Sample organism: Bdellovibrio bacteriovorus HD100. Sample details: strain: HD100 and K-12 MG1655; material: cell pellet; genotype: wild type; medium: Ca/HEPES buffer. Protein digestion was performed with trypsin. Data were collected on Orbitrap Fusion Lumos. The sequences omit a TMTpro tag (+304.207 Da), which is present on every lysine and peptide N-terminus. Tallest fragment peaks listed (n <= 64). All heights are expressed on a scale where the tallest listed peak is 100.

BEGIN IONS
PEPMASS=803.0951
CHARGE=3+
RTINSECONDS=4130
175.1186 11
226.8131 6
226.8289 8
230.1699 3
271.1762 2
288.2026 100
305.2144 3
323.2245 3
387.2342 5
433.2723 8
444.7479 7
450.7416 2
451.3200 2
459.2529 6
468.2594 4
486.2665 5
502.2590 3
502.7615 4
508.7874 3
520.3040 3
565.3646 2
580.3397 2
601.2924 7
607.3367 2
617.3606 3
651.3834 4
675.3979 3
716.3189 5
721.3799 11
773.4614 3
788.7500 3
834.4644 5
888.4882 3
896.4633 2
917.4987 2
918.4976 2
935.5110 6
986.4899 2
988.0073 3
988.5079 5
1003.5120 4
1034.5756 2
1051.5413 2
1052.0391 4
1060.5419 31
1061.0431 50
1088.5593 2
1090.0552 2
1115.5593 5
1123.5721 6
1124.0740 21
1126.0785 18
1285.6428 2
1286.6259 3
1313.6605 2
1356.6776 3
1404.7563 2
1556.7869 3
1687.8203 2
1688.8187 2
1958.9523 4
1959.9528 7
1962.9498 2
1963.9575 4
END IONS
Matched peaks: y1 +R at 175.1186, y2 +L at 288.2026, y5 +TLD at 617.3606, y6 +R at 773.4614, y6(2+) at 387.2342, y7 +D at 888.4882, y7(2+) at 444.7479, y8 +D at 1003.5120, y8(2+) at 502.2590, y18(2+) at 988.0073, b1 +Q at 433.2723, b2 +S at 520.3040, b3 +S at 607.3367, b4 +N at 721.3799, b5 +I at 834.4644, b6 +T at 935.5110, b7 +V at 1034.5756, b11 at 1404.7563, b17(2+) at 1060.5419, y2-NH3 at 271.1762, y8-NH3 at 986.4899, y11-NH3 at 1285.6428, y12-NH3 at 1356.6776, y14-NH3 at 1556.7869, b6-H2O at 917.4987, b17-H2O(2+) at 1051.5413, int DRTL at 486.2665, whole tag at 305.2144, y8(2+) iso1 at 502.7615, b6-H2O iso1 at 918.4976, y18(2+) iso1 at 988.5079, b17-H2O(2+) iso1 at 1052.0391, b17(2+) iso1 at 1061.0431
Matches:
1) QSSNITVALADDDRTLDLR: almost certain, 99%
Modified residues: only the fixed ones
Chemical formula: C94[13C]7H172N28[15N]2O37
Precursor mass error: -1.7 ppm
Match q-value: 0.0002
Source protein: Endonuclease MutS2 (mutS, Q6MNH7)